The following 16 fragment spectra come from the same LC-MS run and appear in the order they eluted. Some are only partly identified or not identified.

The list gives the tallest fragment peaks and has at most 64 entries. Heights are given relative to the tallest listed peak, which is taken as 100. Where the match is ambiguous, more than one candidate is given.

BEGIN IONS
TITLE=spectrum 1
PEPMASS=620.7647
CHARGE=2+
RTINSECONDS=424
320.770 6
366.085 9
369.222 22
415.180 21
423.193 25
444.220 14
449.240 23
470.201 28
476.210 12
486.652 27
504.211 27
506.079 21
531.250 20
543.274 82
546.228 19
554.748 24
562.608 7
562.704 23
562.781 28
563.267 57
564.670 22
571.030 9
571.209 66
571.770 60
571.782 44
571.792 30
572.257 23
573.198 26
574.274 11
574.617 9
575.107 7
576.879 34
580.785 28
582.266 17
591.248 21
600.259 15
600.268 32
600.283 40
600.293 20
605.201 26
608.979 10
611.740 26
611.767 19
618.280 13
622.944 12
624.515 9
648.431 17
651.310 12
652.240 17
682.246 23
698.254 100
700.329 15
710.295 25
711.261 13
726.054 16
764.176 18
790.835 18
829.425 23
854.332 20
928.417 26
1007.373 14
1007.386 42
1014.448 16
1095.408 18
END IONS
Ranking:
* RTEGSS(ph)PPDSK - probable, 95%
Backbone bonds with an ion: 5 of 10
Source protein: Isoform 3 of Ligand-dependent corepressor (LCOR, Q96JN0-3)
Species: Homo sapiens
Precursor neutral mass: 1239.515 Da
Peak labels:
543.27	y5
854.33	y8 +GSS(ph)
444.22	b4
531.25	b5 +S
698.25	b6 +S(ph)
1007.39	b9 +PPD
600.27	b6-H3PO4
571.77	prec-H3PO4++
611.77	prec-H2O++

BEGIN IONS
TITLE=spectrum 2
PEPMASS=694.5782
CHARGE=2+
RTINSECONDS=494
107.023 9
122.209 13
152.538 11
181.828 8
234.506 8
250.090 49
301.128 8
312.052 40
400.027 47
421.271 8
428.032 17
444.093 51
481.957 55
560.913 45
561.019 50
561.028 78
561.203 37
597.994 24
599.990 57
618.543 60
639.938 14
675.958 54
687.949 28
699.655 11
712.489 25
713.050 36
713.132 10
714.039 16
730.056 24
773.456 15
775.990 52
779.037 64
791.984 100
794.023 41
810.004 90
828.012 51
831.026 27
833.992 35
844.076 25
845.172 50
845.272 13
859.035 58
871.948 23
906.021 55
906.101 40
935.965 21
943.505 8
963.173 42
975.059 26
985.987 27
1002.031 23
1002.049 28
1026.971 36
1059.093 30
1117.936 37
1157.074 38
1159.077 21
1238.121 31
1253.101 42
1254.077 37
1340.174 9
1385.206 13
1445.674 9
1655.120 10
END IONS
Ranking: unidentified
Precursor neutral mass: 1387.142 Da

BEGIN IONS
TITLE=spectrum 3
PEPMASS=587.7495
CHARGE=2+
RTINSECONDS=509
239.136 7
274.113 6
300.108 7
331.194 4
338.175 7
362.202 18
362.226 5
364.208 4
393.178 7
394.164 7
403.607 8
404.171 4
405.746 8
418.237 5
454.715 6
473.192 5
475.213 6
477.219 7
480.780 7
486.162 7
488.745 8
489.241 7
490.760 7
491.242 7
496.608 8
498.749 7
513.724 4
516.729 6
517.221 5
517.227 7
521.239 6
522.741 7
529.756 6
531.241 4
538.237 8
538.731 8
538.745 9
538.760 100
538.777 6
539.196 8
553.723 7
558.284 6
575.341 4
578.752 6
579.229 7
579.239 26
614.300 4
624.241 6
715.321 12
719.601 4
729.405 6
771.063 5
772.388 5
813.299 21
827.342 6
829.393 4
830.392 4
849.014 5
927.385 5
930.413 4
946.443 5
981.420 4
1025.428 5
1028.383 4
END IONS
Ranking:
* C(cam)RSS(ph)LESQK - probable, 90%
* C(cam)RS(ph)SLESQK - unlikely, 10%
Backbone bonds with an ion: 4 of 8
Source protein: Isoform 3 of Ligand-dependent corepressor (LCOR, Q96JN0-3)
Species: Homo sapiens
Precursor neutral mass: 1173.484 Da
Peak labels for the leading candidate:
362.20	y3 +SQK
491.24	y4 +E
404.17	b3 +C(cam)RS
813.30	b6 +S(ph)LE
1028.38	b8 +SQ
300.11	b2-NH3
473.19	b4-H3PO4
715.32	b6-H3PO4
930.41	b8-H3PO4
538.76	prec-H3PO4++
578.75	prec-H2O++
579.24	prec-NH3++

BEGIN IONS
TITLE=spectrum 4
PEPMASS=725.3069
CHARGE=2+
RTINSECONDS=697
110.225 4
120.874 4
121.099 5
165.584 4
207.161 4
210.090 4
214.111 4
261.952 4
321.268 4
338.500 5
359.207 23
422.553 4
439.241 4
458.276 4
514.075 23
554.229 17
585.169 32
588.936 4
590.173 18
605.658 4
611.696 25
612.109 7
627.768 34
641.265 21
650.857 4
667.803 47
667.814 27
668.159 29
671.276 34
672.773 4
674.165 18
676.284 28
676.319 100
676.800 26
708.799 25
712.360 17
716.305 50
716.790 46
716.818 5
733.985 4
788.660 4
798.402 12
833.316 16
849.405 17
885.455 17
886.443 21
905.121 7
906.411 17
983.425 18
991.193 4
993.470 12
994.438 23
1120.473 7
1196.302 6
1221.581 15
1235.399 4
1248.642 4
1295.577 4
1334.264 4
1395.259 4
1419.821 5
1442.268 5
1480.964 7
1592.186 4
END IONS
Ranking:
* NQSHSSPS(ph)VSPSR - possible, 50%
* NQSHSSPSVS(ph)PSR - unlikely, 30%
* NQSHSS(ph)PSVSPSR - unlikely, 15%
Source protein: E3 ubiquitin-protein ligase RBBP6 (RBBP6, Q7Z6E9)
Species: Homo sapiens
Precursor neutral mass: 1448.599 Da
Peak labels for the leading candidate:
359.21	y3 +PSR
983.43	y9
1120.47	y10 +H
554.23	b5
641.27	b6 +S
798.40	y8-H3PO4
885.46	y9-H3PO4
906.41	b9-H3PO4
676.32	prec-H3PO4++
716.31	prec-H2O++
716.79	prec-NH3++

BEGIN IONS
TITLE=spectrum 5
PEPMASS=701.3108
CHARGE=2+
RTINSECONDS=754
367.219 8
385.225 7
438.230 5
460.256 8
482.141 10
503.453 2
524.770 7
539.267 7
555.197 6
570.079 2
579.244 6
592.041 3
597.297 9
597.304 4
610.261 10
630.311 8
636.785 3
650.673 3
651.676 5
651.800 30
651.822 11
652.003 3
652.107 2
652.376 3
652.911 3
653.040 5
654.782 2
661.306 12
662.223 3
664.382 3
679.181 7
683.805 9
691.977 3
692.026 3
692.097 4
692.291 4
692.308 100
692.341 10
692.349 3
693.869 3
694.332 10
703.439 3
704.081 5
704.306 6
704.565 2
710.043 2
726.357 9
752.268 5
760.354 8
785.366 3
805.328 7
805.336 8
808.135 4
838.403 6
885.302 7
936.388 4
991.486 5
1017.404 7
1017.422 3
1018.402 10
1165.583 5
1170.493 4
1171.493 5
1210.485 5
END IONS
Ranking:
* EVRPDTQY(ph)TGR - probable, 85%
Backbone bonds with an ion: 4 of 10
Source protein: 18S rRNA (guanine-N(7))-methyltransferase (BUD23, O43709)
Species: Homo sapiens
Precursor neutral mass: 1400.607 Da
Peak labels:
805.33	y6
1017.40	y8 +PD
636.79	y10++ +VR
385.23	b3 +EVR
597.30	b5 +PD
1170.49	b9
1210.49	b10-NH3
692.31	prec-H2O++
1171.49	b9 isotope

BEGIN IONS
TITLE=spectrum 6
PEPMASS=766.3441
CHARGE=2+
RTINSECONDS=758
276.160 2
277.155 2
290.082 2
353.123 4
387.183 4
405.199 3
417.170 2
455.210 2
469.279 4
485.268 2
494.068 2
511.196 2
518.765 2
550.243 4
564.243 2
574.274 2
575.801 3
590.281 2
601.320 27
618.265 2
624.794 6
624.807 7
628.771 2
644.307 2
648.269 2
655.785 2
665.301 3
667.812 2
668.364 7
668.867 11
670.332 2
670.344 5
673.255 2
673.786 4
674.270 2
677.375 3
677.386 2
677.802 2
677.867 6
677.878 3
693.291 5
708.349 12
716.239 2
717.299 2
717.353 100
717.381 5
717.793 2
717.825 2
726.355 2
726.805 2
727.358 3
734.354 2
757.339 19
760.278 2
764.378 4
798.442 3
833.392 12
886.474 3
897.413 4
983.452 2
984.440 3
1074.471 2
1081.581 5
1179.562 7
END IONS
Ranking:
* GKS(ph)PVSKS(ph)PVEEK - probable, 85%
* GKS(ph)PVS(ph)KSPVEEK - unlikely, 10%
Backbone bonds with an ion: 8 of 12
Source protein: Neurofilament medium polypeptide (NEFM, P07197)
Species: Homo sapiens
Precursor neutral mass: 1530.674 Da
Peak labels for the leading candidate:
276.16	y2 +EK
405.20	y3 +E
601.32	y5 +PV
983.45	y8 +SKS(ph)
1179.56	y10 +PV
590.28	y10++
673.79	y11++ +S(ph)
353.12	b3 +GKS(ph)
764.38	b7
564.24	b10++ +S(ph)PV
628.77	b11++ +E
693.29	b12++ +E
387.18	y3-H2O
670.34	y6-H3PO4
798.44	y7-H3PO4
1081.58	y10-H3PO4
624.79	y11-H3PO4++
618.27	b6-H2O
833.39	b8-H3PO4
644.31	b12-H3PO4++
717.35	prec-H3PO4++
757.34	prec-H2O++

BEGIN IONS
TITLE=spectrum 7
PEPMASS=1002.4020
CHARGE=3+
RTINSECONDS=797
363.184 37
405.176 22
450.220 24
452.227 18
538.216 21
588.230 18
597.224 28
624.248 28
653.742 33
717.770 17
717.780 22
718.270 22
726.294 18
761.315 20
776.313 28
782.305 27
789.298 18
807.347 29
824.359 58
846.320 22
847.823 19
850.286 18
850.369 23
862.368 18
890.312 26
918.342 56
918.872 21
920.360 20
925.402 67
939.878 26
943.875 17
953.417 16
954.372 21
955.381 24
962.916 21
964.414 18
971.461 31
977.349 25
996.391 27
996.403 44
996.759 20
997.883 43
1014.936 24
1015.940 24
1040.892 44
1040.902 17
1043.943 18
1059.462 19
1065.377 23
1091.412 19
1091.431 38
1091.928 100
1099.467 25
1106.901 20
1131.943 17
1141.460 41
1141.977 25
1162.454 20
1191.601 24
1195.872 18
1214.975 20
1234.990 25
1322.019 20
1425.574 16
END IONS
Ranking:
* SSSTSSSTVTSSAGSEQQNQSSS(ph)GSESTDK - possible, 50%
* SSSTSSSTVTSSAGSEQQNQSSSGS(ph)ESTDK - unlikely, 30%
* SSSTSSSTVTSSAGSEQQNQSS(ph)SGSESTDK - unlikely, 5%
Source protein: RING1 and YY1-binding protein (RYBP, Q8N488)
Species: Homo sapiens
Precursor neutral mass: 3004.184 Da
Peak labels for the leading candidate:
363.18	y3 +TDK
450.22	y4 +S
890.31	y8
977.35	y9 +S
653.74	y12++ +NQS
717.77	y13++ +Q
846.32	y15++ +EQ
918.34	y17++ +GS
1040.90	y20++ +SSA
1091.43	y21++ +T
1234.99	y24++ +STV
1322.02	y26++ +SS
624.25	b7
824.36	b9 +TV
925.40	b10 +T
1099.47	b12 +SS
1131.94	y22-H2O++
1425.57	b16-H2O
996.40	prec-H2O+++
718.27	y13++ isotope

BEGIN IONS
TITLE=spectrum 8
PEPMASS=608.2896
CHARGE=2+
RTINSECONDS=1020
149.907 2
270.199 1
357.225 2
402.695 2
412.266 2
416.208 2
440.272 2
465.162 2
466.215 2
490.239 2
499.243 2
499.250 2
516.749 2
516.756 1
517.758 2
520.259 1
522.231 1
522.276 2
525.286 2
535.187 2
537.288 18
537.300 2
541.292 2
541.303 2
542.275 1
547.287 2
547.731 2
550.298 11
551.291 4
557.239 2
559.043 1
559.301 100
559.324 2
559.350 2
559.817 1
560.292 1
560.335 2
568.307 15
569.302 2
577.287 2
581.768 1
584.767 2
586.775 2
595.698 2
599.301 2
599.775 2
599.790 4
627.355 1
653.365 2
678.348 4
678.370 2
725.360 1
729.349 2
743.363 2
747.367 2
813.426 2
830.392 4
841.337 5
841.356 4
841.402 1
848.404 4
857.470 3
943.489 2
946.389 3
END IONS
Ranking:
* LRTS(ph)TSDLSR - likely, 65%
* LRT(ph)STSDLSR - unlikely, 15%
* LRTSTS(ph)DLSR - unlikely, 10%
* LRTST(ph)SDLSR - unlikely, 5%
Source protein: Rho GTPase-activating protein 21 (ARHGAP21, Q5T5U3)
Species: Homo sapiens
Precursor neutral mass: 1214.565 Da
Peak labels for the leading candidate:
577.29	y5
678.35	y6 +T
946.39	y8 +TS(ph)
841.34	b7
357.23	y3-H2O
747.37	y7-H3PO4
848.40	y8-H3PO4
541.30	b5-H3PO4
743.36	b7-H3PO4
943.49	b9-H3PO4
559.30	prec-H3PO4++
599.78	prec-NH3++

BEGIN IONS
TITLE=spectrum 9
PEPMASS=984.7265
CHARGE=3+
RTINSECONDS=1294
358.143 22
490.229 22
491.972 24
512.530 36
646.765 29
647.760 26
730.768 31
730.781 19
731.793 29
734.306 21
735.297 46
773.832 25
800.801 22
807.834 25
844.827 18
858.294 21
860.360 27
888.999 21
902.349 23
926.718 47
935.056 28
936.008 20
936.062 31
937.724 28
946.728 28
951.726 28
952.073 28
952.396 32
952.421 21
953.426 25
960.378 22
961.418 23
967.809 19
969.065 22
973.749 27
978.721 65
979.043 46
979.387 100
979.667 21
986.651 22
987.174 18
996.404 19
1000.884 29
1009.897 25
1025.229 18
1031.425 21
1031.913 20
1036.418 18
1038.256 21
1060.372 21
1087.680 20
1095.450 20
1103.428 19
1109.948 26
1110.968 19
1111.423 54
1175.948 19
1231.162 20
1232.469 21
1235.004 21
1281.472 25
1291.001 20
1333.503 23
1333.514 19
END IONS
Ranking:
* SSLSNNEC(cam)GSLDKTS(ph)PEMSNSNNDER - possible, 60%
* SSLSNNEC(cam)GSLDKTSPEMS(ph)NSNNDER - unlikely, 15%
* SSLSNNEC(cam)GSLDKT(ph)SPEMSNSNNDER - unlikely, 10%
Source protein: Telomere-associated protein RIF1 (RIF1, Q5UIP0)
Species: Homo sapiens
Precursor neutral mass: 2951.158 Da
Peak labels for the leading candidate:
734.31	y6
646.77	y11++
844.83	y14++ +KTS(ph)
902.35	y15++ +D
1232.47	y21++
1036.42	b10
1109.95	b20++
731.79	y13-H3PO4++
953.43	y17-H3PO4++
1000.88	b18-NH3++
952.07	prec-H3PO4+++
978.72	prec-H2O+++
979.04	prec-NH3+++
358.14	int. PEM

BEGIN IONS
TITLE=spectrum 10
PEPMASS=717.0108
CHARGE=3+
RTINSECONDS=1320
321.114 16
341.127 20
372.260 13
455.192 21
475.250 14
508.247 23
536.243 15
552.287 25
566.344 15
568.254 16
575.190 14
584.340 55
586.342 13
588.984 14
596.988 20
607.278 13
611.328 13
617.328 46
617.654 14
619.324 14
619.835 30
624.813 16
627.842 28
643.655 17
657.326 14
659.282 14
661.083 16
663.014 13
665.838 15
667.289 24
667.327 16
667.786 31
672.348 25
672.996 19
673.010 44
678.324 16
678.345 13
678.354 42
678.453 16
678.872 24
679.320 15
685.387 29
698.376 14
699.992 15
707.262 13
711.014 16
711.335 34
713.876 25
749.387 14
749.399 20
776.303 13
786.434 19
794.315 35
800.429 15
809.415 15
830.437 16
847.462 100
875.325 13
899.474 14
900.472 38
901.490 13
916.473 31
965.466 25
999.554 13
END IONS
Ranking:
* NSSS(ph)PVAATPASVNTTPDKPK - likely, 70%
* NS(ph)SSPVAATPASVNTTPDKPK - unlikely, 20%
* NSS(ph)SPVAATPASVNTTPDKPK - unlikely, 10%
Source protein: Transcription factor HES-1 (HES1, Q14469)
Species: Homo sapiens
Precursor neutral mass: 2148.011 Da
Peak labels for the leading candidate:
372.26	y3 +KPK
584.34	y5 +PD
685.39	y6 +T
786.43	y7 +T
900.47	y8 +N
999.55	y9 +V
627.84	y12++ +PAS
678.35	y13++ +T
713.88	y14++ +A
749.40	y15++ +A
847.46	y17++ +PV
794.32	b8
619.32	y12-NH3++
455.19	b5-H3PO4
776.30	b8-H2O
965.47	b11-H3PO4
711.01	prec-H2O+++
711.34	prec-NH3+++

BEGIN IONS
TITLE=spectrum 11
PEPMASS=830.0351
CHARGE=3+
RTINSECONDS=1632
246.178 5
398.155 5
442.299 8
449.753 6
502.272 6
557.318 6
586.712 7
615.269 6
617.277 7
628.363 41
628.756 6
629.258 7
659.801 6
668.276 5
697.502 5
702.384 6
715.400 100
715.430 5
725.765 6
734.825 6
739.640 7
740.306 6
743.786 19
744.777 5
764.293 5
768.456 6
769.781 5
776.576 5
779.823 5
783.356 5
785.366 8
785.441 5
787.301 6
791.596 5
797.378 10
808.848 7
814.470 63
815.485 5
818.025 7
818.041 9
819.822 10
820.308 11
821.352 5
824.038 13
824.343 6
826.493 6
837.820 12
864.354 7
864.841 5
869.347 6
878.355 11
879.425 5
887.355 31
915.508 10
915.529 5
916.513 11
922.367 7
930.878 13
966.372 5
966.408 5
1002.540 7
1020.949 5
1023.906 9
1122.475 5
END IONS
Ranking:
* EEETKTS(ph)NGDLSDSTVSADPVVK - unlikely, 30%
* EEETKTSNGDLS(ph)DSTVSADPVVK - unlikely, 30%
* EEETKT(ph)SNGDLSDSTVSADPVVK - unlikely, 20%
* EEET(ph)KTSNGDLSDSTVSADPVVK - unlikely, 5%
Source protein: WASH complex subunit 4 (WASHC4, Q2M389)
Species: Homo sapiens
Precursor neutral mass: 2487.083 Da
Peak labels for the leading candidate:
246.18	y2 +VK
442.30	y4 +PV
628.36	y6 +AD
715.40	y7 +S
814.47	y8 +V
915.51	y9 +T
1002.54	y10 +S
617.28	b5
743.79	b13++
787.30	b14++ +S
837.82	b15++ +T
887.36	b16++ +V
930.88	b17++ +S
966.41	b18++ +A
1023.91	b19++ +D
449.75	y9-NH3++
878.36	b16-H2O++
922.37	b17-NH3++
797.38	prec-H3PO4+++
824.04	prec-H2O+++
916.51	y9 isotope

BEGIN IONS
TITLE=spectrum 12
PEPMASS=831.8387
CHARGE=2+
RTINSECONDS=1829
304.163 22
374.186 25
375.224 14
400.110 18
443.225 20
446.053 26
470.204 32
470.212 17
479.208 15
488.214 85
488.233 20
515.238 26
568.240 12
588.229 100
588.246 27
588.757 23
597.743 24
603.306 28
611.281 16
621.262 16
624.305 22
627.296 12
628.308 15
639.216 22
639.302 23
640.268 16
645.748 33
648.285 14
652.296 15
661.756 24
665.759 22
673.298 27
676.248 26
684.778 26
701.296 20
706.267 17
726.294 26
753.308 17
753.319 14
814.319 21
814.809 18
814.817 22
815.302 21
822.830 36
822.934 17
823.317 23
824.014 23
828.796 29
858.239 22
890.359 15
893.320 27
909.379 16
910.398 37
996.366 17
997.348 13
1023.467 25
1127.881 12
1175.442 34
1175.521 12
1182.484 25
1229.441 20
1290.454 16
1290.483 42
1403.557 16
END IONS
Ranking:
* QMLDPANY(ph)GTGMER - likely, 80%
* QMLDPANYGT(ph)GMER - unlikely, 5%
Source protein: Proliferation marker protein Ki-67 (MKI67, P46013)
Species: Homo sapiens
Precursor neutral mass: 1661.663 Da
Peak labels for the leading candidate:
304.16	y2 +ER
893.32	y7
1175.44	y10 +PAN
588.23	y10++
1290.48	y11 +D
645.75	y11++
1403.56	y12 +L
488.21	b4
470.20	b4-H2O
568.24	b5-NH3
753.32	b7-NH3
996.37	b8-NH3
822.83	prec-H2O++
823.32	prec-NH3++

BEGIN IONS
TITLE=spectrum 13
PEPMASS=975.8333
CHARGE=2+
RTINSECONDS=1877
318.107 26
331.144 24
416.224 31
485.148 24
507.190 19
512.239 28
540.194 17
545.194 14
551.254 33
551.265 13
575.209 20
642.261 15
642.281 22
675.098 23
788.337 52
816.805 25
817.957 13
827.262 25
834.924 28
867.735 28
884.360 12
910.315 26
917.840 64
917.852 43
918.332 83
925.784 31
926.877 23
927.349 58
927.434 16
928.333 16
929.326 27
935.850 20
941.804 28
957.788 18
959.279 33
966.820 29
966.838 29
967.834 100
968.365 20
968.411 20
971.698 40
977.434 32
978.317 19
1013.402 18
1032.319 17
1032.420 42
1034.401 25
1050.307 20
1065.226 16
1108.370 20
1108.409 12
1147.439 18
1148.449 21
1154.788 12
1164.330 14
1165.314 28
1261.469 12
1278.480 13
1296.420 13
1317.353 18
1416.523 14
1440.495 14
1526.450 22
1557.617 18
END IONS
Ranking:
* MADTS(ph)SMDEDFESDYK - possible, 50%
* MADTSS(ph)MDEDFESDYK - unlikely, 25%
* MADT(ph)SSMDEDFESDYK - unlikely, 20%
Source protein: Ubiquitin carboxyl-terminal hydrolase 32 (USP32, Q8NFA0)
Species: Homo sapiens
Precursor neutral mass: 1949.652 Da
Peak labels for the leading candidate:
512.24	y4
788.34	y6 +FE
1032.42	y8 +ED
1147.44	y9 +D
1278.48	y10 +M
910.32	y15++
318.11	b3 +MAD
1526.45	b13
1261.47	y10-NH3
575.21	b6-H3PO4
966.84	prec-H2O++
1148.45	y9 isotope

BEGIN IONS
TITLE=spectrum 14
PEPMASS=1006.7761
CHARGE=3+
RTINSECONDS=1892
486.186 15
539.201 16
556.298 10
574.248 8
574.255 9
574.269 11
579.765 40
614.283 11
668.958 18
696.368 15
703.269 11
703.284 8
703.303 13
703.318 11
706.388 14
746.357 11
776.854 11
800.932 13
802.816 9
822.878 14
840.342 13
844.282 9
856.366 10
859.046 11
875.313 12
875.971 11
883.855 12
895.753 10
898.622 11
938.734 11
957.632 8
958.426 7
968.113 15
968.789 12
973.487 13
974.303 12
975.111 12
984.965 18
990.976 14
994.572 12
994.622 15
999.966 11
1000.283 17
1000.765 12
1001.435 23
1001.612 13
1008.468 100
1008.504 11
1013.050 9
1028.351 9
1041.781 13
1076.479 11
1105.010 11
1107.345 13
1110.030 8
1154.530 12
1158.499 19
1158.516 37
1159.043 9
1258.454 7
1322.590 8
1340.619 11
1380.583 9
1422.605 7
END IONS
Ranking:
* TSADAQEPASPVVSPQQS(ph)PPTS(ph)PHTWR - unlikely, 35%
* TSADAQEPAS(ph)PVVSPQQSPPTS(ph)PHTWR - unlikely, 20%
* TSADAQEPASPVVS(ph)PQQSPPTS(ph)PHTWR - unlikely, 10%
Precursor neutral mass: 3017.306 Da
Peak labels for the leading candidate:
696.37	y5
1158.52	y9
579.77	y9++
1322.59	y23++
574.25	b6
703.28	b7 +E
958.43	b10 +PAS
1154.53	b12 +PV
1340.62	b14 +VS
1422.61	b26++
1000.77	prec-H2O+++

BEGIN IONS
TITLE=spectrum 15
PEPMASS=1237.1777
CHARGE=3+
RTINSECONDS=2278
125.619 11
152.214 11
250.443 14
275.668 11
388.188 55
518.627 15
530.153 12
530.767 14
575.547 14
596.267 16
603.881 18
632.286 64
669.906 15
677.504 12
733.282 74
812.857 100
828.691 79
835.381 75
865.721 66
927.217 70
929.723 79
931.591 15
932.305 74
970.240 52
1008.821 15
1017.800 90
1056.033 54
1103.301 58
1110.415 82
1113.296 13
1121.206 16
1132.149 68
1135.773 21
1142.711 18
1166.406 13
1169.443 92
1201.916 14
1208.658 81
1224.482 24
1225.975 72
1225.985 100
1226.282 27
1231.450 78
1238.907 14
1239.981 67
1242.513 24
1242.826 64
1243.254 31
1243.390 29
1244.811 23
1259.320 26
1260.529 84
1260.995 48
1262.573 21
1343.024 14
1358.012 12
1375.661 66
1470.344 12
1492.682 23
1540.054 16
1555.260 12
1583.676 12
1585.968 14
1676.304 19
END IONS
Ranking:
* ES(ph)IAESKSPEMSMQEDC(cam)ISDIAPMQTDEQTNK - unlikely, 25%
* ESIAESKS(ph)PEMSMQEDC(cam)ISDIAPMQTDEQTNK - unlikely, 20%
* ESIAES(ph)KSPEMSMQEDC(cam)ISDIAPMQTDEQTNK - unlikely, 10%
Precursor neutral mass: 3708.511 Da
Peak labels for the leading candidate:
835.38	y7
596.27	y10++ +PMQ
1262.57	y11 +A
1375.66	y12 +I
1110.42	b19++
1224.48	b21++ +DI

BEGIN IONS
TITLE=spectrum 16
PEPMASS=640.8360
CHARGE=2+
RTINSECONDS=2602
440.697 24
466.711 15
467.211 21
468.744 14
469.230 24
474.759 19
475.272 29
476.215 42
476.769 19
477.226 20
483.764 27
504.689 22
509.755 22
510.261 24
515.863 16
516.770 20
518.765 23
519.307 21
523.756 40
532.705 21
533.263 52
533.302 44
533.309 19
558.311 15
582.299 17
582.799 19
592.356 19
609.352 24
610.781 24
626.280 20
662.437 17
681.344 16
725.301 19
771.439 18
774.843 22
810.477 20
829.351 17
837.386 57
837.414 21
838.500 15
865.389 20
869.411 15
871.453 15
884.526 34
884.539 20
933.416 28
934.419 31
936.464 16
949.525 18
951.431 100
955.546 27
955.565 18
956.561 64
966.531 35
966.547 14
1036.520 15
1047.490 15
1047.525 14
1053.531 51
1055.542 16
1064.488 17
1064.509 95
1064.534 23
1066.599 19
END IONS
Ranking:
* NLALS(ph)RESLVV - confident, 98%
Backbone bonds with an ion: 5 of 10
Source protein: Lipolysis-stimulated lipoprotein receptor (LSR, Q86X29)
Species: Homo sapiens
Precursor neutral mass: 1279.657 Da
Peak labels:
869.41	y7
1053.53	y9 +AL
951.43	b8
476.22	b8++
1064.51	b9 +L
582.30	b10++ +V
771.44	y7-H3PO4
884.53	y8-H3PO4
955.57	y9-H3PO4
1036.52	y9-NH3
518.77	y9-NH3++
933.42	b8-H2O
467.21	b8-H2O++
966.53	b9-H3PO4
1047.49	b9-NH3
483.76	b9-H3PO4++
523.76	b9-H2O++
533.31	b10-H3PO4++
582.80	b10++ isotope
934.42	b8-H2O isotope

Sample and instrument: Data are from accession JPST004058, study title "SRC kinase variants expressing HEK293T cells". The biological material was derived from Homo sapiens. Conditions of this sample: strain: HEK293T; material: cell lysate; extract: TiO2 phosphopeptide enrichment. Proteolysis was carried out with trypsin.